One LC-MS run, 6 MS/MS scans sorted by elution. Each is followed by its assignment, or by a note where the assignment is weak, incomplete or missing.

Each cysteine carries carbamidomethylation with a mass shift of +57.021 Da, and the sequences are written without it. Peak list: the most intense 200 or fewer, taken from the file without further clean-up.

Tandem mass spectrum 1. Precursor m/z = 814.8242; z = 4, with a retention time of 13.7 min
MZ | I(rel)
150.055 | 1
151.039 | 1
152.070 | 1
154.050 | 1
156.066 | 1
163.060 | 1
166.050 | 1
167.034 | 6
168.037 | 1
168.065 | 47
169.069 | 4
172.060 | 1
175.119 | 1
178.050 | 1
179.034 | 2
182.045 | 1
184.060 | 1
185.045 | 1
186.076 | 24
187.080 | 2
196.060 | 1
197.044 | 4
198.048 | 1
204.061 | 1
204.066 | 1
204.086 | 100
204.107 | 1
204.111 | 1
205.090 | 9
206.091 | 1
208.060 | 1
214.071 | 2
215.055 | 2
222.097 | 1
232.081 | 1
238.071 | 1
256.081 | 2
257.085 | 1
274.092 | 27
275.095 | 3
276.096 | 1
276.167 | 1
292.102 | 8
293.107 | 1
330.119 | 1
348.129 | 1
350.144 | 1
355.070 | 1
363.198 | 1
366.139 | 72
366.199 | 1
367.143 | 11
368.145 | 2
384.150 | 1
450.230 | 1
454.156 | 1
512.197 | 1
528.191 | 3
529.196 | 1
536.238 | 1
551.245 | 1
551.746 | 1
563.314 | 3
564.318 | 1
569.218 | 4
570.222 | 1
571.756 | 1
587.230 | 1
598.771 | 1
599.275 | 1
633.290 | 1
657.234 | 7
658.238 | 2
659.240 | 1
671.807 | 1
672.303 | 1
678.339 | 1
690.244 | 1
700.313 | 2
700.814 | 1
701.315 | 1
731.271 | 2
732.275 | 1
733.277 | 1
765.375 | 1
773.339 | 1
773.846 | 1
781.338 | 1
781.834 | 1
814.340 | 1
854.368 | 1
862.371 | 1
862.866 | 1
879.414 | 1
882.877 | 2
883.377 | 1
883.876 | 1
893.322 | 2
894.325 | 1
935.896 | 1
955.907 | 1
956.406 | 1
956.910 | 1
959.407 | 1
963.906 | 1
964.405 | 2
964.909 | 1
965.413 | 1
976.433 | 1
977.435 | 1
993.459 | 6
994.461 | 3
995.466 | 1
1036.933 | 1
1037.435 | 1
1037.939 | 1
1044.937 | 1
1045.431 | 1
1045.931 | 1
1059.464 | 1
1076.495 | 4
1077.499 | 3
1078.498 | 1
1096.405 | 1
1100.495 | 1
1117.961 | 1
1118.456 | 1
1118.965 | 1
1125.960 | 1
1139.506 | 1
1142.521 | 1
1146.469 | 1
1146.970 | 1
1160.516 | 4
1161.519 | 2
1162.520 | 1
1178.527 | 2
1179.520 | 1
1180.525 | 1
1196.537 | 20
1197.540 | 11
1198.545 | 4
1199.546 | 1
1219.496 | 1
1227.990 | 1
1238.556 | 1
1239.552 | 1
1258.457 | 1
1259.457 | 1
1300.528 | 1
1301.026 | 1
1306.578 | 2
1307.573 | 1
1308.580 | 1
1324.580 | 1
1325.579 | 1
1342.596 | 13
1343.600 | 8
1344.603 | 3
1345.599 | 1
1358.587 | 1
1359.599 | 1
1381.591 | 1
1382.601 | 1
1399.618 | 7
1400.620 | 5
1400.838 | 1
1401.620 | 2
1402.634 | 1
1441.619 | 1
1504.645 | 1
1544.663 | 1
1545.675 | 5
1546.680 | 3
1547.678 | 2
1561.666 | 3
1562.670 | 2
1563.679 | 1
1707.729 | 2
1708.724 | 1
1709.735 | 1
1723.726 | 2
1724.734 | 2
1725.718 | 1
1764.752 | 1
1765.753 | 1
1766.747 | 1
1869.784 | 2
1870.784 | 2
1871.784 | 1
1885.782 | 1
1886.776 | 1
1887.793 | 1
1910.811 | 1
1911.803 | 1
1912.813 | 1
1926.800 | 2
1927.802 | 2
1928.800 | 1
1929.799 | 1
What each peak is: none
Proposed peptide: none found

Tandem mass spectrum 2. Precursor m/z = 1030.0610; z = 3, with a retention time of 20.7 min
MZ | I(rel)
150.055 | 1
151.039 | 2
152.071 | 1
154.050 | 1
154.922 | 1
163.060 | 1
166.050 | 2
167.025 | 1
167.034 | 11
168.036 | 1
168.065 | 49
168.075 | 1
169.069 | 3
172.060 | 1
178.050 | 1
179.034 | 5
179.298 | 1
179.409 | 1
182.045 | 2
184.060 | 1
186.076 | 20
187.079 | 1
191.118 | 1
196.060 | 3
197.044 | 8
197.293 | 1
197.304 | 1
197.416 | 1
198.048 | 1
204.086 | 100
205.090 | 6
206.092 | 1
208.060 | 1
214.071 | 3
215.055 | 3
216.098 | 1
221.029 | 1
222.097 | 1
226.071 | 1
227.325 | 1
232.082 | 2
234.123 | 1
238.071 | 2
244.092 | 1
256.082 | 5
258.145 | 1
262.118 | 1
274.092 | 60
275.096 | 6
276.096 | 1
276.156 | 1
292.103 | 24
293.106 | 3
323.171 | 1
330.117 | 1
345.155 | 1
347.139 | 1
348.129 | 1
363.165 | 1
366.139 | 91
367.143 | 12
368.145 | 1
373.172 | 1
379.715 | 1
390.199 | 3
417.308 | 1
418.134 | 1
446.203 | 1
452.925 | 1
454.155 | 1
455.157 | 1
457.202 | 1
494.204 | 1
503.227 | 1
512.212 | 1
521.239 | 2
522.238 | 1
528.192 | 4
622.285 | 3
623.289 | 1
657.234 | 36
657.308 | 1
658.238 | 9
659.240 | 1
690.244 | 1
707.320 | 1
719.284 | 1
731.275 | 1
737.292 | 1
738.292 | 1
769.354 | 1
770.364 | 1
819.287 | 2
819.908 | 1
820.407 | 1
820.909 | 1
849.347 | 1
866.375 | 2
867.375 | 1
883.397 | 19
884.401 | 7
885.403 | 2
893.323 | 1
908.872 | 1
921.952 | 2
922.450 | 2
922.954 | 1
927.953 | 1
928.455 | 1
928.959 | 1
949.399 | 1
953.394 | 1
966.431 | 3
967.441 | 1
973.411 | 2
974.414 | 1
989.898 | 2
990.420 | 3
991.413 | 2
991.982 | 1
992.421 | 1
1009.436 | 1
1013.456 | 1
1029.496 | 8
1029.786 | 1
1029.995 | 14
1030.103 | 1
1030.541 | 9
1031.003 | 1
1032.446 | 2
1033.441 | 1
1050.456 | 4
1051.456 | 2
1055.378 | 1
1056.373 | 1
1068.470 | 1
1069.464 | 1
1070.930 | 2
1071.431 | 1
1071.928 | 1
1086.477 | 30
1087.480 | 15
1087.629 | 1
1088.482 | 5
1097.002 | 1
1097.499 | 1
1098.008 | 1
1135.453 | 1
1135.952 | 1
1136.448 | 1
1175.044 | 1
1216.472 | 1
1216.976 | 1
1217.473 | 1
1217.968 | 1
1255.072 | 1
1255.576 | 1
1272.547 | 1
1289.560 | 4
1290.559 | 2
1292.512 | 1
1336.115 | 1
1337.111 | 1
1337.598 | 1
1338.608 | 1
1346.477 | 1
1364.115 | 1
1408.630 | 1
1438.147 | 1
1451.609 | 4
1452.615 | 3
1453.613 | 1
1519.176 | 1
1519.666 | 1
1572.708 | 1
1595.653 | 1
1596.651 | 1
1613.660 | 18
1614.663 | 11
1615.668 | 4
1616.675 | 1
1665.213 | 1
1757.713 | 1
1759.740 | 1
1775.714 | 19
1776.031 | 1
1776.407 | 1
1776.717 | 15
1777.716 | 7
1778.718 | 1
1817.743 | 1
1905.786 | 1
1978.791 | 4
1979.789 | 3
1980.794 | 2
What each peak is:
168.065: ox HexNAc-2H2O
169.069: ox HexNAc-2H2O isotope
186.076: ox HexNAc-H2O
187.079: ox HexNAc-H2O isotope
204.086: ox HexNAc
205.090: ox HexNAc isotope
206.092: ox HexNAc 2nd isotope
216.098: internal-NE-CO
244.092: internal-NE
258.145: y2-H2O
262.118: b2
274.092: ox NeuAc-H2O
275.096: ox NeuAc-H2O isotope
276.096: ox NeuAc-H2O 2nd isotope
292.103: ox NeuAc
293.106: ox NeuAc isotope
345.155: b3-H2O
347.139: internal-TMN
366.139: ox HexHexNAc
367.143: ox HexHexNAc isotope
368.145: ox HexHexNAc 2nd isotope
390.199: y3
494.204: internal-FTMN
503.227: y4-H2O
521.239: y4
522.238: y4 isotope
528.192: ox Hex2HexNAc
622.285: y5
623.289: y5 isotope
657.234: ox HexHexNAcNeuAc
658.238: ox HexHexNAcNeuAc isotope
659.240: ox HexHexNAcNeuAc 2nd isotope
737.292: b6
738.292: b6 isotope
769.354: y6
770.364: y6 isotope
883.397: Y0
884.401: Y0 isotope
885.403: Y0 2nd isotope
1086.477: Y1
1087.480: Y1 isotope
1088.482: Y1 2nd isotope
1289.560: Y2
1290.559: Y2 isotope
1451.609: Y3
1452.615: Y3 isotope
1453.613: Y3 2nd isotope
1613.660: Y4
1614.663: Y4 isotope
1615.668: Y4 2nd isotope
1616.675: Y4 3rd isotope
1775.714: Y5
1776.717: Y5 isotope
1777.716: Y5 2nd isotope
1778.718: Y5 3rd isotope
Proposed peptide: N(+2204.77)FTMNEK
Confidence: probable, 90%
Formula: C121H194N16O74S

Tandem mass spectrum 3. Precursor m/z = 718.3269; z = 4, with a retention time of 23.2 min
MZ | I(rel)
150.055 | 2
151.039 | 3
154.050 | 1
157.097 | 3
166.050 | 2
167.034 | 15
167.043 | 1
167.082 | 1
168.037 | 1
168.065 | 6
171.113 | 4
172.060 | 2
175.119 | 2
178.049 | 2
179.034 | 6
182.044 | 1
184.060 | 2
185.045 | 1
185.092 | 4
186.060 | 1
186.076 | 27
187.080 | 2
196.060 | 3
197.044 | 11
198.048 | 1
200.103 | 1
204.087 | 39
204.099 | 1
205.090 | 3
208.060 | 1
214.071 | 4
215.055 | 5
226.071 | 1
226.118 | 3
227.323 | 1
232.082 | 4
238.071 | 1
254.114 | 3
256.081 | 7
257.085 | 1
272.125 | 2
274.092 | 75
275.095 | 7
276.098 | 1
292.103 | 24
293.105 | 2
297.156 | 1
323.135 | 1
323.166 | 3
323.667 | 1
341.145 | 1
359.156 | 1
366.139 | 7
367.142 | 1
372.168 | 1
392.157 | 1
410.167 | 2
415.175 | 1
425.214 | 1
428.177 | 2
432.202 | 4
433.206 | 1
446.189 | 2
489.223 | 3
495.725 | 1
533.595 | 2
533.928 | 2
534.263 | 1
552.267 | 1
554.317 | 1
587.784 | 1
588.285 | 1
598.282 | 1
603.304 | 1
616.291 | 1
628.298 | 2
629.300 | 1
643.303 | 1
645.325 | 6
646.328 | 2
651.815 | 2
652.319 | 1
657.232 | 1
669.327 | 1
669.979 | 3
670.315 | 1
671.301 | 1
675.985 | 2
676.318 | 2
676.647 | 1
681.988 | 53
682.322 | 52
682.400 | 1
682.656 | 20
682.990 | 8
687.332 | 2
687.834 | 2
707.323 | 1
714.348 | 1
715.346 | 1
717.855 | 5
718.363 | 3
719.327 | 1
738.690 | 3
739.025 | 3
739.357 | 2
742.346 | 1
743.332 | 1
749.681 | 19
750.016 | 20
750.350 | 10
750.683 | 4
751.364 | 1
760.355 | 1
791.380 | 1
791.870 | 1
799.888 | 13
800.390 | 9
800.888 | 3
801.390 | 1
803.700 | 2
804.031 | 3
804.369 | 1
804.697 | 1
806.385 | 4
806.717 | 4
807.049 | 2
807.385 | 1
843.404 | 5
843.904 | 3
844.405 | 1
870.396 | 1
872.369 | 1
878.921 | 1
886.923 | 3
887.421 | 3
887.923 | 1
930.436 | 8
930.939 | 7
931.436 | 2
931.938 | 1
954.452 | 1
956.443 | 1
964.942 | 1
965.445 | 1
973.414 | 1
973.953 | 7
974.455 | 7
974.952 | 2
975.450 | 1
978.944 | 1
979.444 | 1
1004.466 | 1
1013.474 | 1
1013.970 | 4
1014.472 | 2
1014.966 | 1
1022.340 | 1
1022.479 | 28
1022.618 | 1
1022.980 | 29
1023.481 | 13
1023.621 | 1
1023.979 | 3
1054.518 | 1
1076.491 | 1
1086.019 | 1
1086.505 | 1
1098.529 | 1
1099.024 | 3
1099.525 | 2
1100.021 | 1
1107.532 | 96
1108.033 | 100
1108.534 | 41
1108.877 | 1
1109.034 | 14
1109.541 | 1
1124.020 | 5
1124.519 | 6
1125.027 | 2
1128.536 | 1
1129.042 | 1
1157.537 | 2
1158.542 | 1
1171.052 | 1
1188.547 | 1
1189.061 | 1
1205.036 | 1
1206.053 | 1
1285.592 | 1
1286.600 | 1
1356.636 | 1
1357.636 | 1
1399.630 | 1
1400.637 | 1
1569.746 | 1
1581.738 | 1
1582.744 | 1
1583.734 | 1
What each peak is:
157.097: internal-PS-CO
167.082: internal-PS-H2O
168.065: ox HexNAc-2H2O
171.113: b2
175.119: y1
185.092: internal-PS
186.076: ox HexNAc-H2O
187.080: ox HexNAc-H2O isotope
200.103: internal-QA
204.087: ox HexNAc
205.090: ox HexNAc isotope
226.118: internal-PQ
254.114: internal-PSS-H2O
272.125: internal-PSS
274.092: ox NeuAc-H2O
275.095: ox NeuAc-H2O isotope
276.098: ox NeuAc-H2O 2nd isotope
292.103: ox NeuAc
293.105: ox NeuAc isotope
297.156: internal-PQA
323.166: y5++
323.667: y5++ isotope
359.156: internal-PSSS
366.139: ox HexHexNAc
367.142: ox HexHexNAc isotope
415.175: y3-NH3
425.214: internal-PQAQ
432.202: y3
433.206: y3 isotope
446.189: internal-PSSSS
533.595: y14+++
533.928: y14+++ isotope
534.263: y14+++ 2nd isotope
587.784: y10++
588.285: y10++ isotope
628.298: y5-NH3
629.300: y5-NH3 isotope
645.325: y5
646.328: y5 isotope
651.815: y11++
652.319: y11++ isotope
657.232: ox HexHexNAcNeuAc
681.988: y19+++
682.322: y19+++ isotope
682.656: y19+++ 2nd isotope
682.990: y19+++ 3rd isotope
687.332: y12++
687.834: y12++ isotope
738.690: Y0+++
739.025: Y0+++ isotope
739.357: Y0+++ 2nd isotope
751.364: y13++
799.888: y14++
800.390: y14++ isotope
800.888: y14++ 2nd isotope
801.390: y14++ 3rd isotope
806.385: Y1+++
806.717: Y1+++ isotope
807.049: Y1+++ 2nd isotope
807.385: Y1+++ 3rd isotope
843.404: y15++
843.904: y15++ isotope
844.405: y15++ 2nd isotope
886.923: y16++
887.421: y16++ isotope
887.923: y16++ 2nd isotope
930.436: y17++
930.939: y17++ isotope
931.436: y17++ 2nd isotope
931.938: y17++ 3rd isotope
965.445: y18-NH3++
973.414: y8-NH3
973.953: y18++
974.455: y18++ isotope
974.952: y18++ 2nd isotope
975.450: y18++ 3rd isotope
1013.970: y19-NH3++
1014.472: y19-NH3++ isotope
1014.966: y19-NH3++ 2nd isotope
1022.479: y19++
1022.980: y19++ isotope
1023.481: y19++ 2nd isotope
1023.979: y19++ 3rd isotope
1086.505: y9-NH3
1107.532: Y0++
1108.033: Y0++ isotope
1108.534: Y0++ 2nd isotope
1109.034: Y0++ 3rd isotope
1157.537: y10-NH3
1158.542: y10-NH3 isotope
1356.636: y12-NH3
1357.636: y12-NH3 isotope
1581.738: y14-NH3
1582.744: y14-NH3 isotope
1583.734: y14-NH3 2nd isotope
Proposed peptide: AVPSSSSPQAQALTEDGRPCR, carrying O-linked sugar of composition HexNAc1Hex1NeuAc1 (+656.228 Da) at an undetermined site
Confidence: probable, 90%

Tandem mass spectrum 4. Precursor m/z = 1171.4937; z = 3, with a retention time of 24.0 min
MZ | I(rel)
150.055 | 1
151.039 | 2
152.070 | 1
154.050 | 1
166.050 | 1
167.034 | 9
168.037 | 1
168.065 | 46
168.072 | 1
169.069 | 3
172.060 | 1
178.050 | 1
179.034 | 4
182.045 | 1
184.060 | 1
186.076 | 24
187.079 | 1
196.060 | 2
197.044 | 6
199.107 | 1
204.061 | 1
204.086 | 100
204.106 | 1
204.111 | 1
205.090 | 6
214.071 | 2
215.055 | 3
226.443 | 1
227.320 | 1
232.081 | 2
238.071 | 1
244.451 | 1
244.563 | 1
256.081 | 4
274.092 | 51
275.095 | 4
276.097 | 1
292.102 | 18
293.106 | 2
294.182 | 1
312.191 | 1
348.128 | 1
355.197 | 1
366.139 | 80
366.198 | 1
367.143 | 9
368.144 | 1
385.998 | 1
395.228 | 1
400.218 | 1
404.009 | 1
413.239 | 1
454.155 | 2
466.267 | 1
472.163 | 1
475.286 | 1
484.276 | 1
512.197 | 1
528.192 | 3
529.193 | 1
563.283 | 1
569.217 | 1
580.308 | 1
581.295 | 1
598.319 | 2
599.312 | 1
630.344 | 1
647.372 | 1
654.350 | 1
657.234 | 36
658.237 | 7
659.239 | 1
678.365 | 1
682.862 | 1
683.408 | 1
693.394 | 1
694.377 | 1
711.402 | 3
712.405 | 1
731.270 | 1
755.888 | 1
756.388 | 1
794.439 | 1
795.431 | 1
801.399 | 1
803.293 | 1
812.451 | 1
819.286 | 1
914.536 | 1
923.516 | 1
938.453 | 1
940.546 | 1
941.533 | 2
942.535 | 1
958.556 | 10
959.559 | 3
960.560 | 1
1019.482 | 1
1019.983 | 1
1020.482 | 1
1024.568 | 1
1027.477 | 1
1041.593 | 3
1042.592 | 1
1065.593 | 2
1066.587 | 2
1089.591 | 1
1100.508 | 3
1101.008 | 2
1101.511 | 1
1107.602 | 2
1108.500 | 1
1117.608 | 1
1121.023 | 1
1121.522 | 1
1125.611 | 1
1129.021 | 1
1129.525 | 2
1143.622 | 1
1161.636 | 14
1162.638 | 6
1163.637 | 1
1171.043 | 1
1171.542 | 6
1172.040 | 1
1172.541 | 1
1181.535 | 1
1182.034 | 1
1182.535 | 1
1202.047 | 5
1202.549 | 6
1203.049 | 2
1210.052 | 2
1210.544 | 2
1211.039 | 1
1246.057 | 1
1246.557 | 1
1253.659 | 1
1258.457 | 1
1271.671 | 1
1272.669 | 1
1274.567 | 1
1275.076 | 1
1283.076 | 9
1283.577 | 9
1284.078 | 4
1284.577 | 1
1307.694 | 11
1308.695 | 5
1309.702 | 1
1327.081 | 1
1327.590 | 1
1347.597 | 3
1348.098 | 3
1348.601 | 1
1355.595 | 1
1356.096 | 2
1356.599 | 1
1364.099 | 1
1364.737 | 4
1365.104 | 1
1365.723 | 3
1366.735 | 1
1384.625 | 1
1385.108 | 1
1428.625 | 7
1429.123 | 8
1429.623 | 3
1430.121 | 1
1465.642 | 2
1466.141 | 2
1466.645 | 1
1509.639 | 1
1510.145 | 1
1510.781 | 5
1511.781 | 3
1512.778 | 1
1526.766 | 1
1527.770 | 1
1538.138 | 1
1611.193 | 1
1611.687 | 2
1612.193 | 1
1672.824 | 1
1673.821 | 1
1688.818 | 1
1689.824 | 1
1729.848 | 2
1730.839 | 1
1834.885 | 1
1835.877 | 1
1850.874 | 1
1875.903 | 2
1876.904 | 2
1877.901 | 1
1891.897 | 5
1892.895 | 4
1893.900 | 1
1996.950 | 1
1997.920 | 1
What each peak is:
168.065: ox HexNAc-2H2O
169.069: ox HexNAc-2H2O isotope
186.076: ox HexNAc-H2O
187.079: ox HexNAc-H2O isotope
204.086: ox HexNAc
205.090: ox HexNAc isotope
274.092: ox NeuAc-H2O
275.095: ox NeuAc-H2O isotope
276.097: ox NeuAc-H2O 2nd isotope
292.102: ox NeuAc
293.106: ox NeuAc isotope
294.182: internal-PLT-H2O
312.191: internal-PLT
366.139: ox HexHexNAc
367.143: ox HexHexNAc isotope
368.144: ox HexHexNAc 2nd isotope
400.218: internal-LTAN
413.239: b4
466.267: b5-H2O
484.276: b5
528.192: ox Hex2HexNAc
529.193: ox Hex2HexNAc isotope
598.319: b6
657.234: ox HexHexNAcNeuAc
658.237: ox HexHexNAcNeuAc isotope
659.239: ox HexHexNAcNeuAc 2nd isotope
683.408: a7
694.377: b7-NH3
711.402: b7
712.405: b7 isotope
958.556: Y0
959.559: Y0 isotope
960.560: Y0 2nd isotope
1161.636: Y1
1162.638: Y1 isotope
1163.637: Y1 2nd isotope
1307.694: Y1+Fuc
1308.695: Y1+Fuc isotope
1309.702: Y1+Fuc 2nd isotope
1364.737: Y2
1510.781: Y2+Fuc
1511.781: Y2+Fuc isotope
1512.778: Y2+Fuc 2nd isotope
1526.766: Y3
1527.770: Y3 isotope
1688.818: Y4
1689.824: Y4 isotope
Proposed peptide: TPLTAN(+2553.91)ITK
Confidence: probable, 90%
Formula: C140H234N18O84

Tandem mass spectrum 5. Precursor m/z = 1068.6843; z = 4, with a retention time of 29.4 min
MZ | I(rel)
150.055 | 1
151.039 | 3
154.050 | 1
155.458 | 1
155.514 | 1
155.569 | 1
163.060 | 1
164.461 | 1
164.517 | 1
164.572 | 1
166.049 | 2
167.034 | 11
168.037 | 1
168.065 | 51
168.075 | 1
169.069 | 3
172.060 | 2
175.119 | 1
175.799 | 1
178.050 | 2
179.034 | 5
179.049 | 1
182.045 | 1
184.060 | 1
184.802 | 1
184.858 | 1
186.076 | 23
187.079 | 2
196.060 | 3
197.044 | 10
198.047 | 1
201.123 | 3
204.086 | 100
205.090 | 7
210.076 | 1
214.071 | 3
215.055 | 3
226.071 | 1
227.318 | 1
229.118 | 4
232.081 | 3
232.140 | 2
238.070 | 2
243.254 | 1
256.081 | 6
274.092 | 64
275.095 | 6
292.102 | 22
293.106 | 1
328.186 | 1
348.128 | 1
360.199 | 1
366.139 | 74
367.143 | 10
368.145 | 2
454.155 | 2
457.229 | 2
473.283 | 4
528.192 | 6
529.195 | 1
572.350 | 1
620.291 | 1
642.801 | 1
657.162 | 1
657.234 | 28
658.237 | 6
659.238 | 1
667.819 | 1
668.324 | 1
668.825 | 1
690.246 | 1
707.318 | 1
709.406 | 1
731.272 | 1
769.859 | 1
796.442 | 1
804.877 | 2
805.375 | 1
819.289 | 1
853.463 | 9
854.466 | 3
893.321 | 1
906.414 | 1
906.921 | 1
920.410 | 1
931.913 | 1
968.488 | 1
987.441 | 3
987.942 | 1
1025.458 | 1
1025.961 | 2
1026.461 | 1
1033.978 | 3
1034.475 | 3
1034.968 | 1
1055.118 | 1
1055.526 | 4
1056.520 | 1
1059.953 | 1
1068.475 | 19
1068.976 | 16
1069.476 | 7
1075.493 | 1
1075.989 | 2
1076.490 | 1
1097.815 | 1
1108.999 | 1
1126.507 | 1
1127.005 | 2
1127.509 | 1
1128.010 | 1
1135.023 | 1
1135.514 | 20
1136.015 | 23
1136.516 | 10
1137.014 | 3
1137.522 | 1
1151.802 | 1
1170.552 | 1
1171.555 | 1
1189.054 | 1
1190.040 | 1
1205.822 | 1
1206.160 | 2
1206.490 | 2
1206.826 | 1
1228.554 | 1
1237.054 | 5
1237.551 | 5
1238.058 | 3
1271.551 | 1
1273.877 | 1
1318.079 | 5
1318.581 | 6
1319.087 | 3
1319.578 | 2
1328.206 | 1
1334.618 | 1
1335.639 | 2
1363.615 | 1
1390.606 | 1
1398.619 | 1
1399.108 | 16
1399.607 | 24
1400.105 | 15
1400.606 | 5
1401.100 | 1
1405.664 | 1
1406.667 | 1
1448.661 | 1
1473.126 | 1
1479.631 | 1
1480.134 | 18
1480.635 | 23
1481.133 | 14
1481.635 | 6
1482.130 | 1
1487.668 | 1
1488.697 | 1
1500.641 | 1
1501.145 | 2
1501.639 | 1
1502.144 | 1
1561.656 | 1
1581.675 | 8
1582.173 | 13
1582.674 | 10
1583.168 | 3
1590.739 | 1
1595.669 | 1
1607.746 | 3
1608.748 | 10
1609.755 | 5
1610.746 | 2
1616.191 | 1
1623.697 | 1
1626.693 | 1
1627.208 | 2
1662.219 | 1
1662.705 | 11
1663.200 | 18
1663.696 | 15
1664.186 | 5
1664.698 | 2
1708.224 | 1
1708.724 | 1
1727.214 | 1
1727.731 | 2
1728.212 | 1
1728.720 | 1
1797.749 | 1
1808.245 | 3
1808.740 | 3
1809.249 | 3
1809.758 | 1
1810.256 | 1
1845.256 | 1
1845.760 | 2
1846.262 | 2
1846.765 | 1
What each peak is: none
Proposed peptide: no confident match

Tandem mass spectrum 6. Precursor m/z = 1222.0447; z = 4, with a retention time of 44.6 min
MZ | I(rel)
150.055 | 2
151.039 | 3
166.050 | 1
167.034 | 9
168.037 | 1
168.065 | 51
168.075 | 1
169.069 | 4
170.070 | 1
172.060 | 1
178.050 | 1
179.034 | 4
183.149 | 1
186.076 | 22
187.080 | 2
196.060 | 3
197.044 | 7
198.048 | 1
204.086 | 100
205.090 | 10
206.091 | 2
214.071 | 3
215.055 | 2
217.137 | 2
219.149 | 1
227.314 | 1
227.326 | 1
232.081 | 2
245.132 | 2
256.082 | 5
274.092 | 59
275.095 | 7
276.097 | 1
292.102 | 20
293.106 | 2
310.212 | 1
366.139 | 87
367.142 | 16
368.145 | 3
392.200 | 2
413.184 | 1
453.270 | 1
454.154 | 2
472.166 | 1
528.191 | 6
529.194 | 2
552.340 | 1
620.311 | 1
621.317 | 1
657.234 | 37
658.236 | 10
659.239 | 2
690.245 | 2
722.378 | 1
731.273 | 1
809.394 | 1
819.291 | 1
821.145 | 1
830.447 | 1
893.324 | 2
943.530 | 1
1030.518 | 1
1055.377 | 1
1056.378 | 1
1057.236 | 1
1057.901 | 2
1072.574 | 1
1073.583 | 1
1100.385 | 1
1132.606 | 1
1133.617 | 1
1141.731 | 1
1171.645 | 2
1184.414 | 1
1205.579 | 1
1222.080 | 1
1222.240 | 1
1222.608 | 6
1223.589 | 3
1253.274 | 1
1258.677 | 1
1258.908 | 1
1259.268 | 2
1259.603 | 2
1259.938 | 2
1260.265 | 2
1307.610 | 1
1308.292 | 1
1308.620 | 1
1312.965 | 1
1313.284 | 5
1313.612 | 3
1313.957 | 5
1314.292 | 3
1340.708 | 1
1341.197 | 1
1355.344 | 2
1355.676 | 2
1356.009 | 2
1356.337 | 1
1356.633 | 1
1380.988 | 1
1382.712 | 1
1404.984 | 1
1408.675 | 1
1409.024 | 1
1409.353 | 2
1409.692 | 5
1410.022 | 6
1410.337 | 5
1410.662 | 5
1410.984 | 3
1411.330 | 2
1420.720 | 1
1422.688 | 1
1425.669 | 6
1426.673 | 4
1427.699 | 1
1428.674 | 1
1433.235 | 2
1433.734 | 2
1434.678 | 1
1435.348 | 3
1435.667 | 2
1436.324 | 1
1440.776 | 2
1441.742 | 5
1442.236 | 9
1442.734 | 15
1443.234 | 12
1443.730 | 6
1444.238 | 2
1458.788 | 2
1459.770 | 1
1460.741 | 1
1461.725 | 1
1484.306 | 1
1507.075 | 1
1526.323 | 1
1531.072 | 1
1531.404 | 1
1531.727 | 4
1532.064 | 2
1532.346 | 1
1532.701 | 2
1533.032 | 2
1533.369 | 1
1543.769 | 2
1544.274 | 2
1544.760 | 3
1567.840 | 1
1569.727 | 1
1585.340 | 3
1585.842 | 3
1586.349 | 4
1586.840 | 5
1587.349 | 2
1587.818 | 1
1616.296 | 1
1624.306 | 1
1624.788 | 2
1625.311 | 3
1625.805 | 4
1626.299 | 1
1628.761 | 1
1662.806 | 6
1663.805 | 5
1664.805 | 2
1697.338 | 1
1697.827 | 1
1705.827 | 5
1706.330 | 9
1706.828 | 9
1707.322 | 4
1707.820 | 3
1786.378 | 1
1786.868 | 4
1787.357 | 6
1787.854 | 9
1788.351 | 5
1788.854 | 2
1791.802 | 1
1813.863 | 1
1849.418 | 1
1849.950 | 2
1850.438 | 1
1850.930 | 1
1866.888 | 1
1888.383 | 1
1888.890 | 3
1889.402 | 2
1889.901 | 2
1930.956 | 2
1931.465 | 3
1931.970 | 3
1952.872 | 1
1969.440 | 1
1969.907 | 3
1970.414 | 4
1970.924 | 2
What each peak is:
168.065: ox HexNAc-2H2O
169.069: ox HexNAc-2H2O isotope
170.070: ox HexNAc-2H2O 2nd isotope
186.076: ox HexNAc-H2O
187.080: ox HexNAc-H2O isotope
204.086: ox HexNAc
205.090: ox HexNAc isotope
206.091: ox HexNAc 2nd isotope
217.137: a2
245.132: b2
274.092: ox NeuAc-H2O
275.095: ox NeuAc-H2O isotope
276.097: ox NeuAc-H2O 2nd isotope
292.102: ox NeuAc
293.106: ox NeuAc isotope
366.139: ox HexHexNAc
367.142: ox HexHexNAc isotope
368.145: ox HexHexNAc 2nd isotope
392.200: b3
453.270: internal-EPIL
528.191: ox Hex2HexNAc
529.194: ox Hex2HexNAc isotope
552.340: internal-PILEV
620.311: b5
621.317: b5 isotope
657.234: ox HexHexNAcNeuAc
658.236: ox HexHexNAcNeuAc isotope
659.239: ox HexHexNAcNeuAc 2nd isotope
943.530: b8
1171.645: b10
1440.776: b13-H2O
1458.788: b13
1543.769: Y2++
1544.274: Y2++ isotope
1705.827: Y4++
1706.330: Y4++ isotope
1706.828: Y4++ 2nd isotope
1707.322: Y4++ 3rd isotope
Proposed peptide: MLFVEPILEVSSLPTTN(+2204.77)STTNSATK
Confidence: probable, 90%
Formula: C201H330N34O102S

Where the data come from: Sample conditions: material: plasma. Cleavage enzyme: trypsin. Peptides were fragmented with HCD.